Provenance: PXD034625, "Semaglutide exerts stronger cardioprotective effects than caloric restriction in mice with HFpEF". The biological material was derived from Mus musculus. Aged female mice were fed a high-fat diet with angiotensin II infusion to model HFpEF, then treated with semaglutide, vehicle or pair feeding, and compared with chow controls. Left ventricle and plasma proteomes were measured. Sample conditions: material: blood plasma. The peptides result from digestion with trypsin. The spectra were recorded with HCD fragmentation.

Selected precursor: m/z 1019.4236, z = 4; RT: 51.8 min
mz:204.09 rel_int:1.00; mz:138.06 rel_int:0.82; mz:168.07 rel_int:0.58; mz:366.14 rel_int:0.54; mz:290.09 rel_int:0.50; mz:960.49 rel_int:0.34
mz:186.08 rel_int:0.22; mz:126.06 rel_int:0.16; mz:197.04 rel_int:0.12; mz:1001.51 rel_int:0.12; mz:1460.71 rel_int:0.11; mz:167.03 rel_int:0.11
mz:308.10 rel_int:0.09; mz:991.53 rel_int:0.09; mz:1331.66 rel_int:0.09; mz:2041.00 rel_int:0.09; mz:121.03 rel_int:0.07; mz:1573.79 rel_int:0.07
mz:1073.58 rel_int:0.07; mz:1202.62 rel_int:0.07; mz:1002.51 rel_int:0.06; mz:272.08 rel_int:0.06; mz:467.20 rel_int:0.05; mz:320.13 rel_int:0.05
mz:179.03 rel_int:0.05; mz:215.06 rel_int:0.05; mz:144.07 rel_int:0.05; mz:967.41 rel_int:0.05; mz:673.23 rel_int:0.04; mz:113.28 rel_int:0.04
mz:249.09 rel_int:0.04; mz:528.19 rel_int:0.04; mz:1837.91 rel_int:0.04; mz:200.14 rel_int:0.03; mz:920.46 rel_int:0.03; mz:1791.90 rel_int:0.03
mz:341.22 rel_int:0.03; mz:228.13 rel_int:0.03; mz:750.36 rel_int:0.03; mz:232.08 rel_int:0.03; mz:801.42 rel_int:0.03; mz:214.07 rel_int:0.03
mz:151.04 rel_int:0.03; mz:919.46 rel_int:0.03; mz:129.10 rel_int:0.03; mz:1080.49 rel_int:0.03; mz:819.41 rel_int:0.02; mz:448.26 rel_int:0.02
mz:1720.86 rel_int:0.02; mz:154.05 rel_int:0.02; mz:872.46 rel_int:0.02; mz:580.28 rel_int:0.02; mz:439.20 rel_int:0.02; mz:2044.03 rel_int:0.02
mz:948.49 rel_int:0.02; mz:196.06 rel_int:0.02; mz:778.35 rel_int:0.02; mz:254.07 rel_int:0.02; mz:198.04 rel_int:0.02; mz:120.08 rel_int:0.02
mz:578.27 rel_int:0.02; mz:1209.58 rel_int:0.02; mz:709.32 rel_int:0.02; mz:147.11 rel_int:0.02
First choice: NLINDYVSN[Glycan:HexNAc4Hex5NeuGc2]QTQGMIK (90%)
Mods: an N-glycan of composition HexNAc4Hex5NeuGc2 on N9
Molecular formula: C162H264N28O90S
Calculated mass: 4073.6663 Da
Precursor mass error: -0.2 ppm
Backbone bonds with an ion: 4 of 15
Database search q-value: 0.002
Explained peaks:
- y1-H2O, 129.10
- HexNAc fragment oxonium, 138.06
- HexNAc fragment oxonium, 144.07
- y1, 147.11
- HexNAc-2H2O oxonium, 168.07
- HexNAc-H2O oxonium, 186.08
- a2, 200.14
- HexNAc oxonium, 204.09
- b2, 228.13
- NeuGc-H2O oxonium, 290.09
- NeuGc oxonium, 308.10
- b3, 341.22
- HexHexNAc oxonium, 366.14
- y4, 448.26
- Hex2HexNAc oxonium, 528.19
- Y0, 1837.91
- Y1, 2041.00